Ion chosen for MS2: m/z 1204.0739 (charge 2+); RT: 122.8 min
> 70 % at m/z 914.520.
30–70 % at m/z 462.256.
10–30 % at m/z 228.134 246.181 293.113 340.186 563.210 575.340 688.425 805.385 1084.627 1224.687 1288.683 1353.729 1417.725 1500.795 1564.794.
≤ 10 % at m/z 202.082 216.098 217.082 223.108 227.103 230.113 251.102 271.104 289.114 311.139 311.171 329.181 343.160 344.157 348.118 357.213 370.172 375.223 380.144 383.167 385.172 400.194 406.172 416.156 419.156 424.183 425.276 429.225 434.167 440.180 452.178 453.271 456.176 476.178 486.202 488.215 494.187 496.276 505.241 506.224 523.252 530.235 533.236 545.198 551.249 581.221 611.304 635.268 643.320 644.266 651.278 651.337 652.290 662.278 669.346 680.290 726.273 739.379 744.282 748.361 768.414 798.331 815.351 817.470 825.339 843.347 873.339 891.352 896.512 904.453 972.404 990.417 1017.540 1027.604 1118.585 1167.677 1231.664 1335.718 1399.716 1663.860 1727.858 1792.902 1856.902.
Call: unidentified
Precursor neutral mass: 2406.133 Da

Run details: The protein sample was treated with trypsin for digestion. MS2 spectra: HCD, acquired on Q Exactive HF.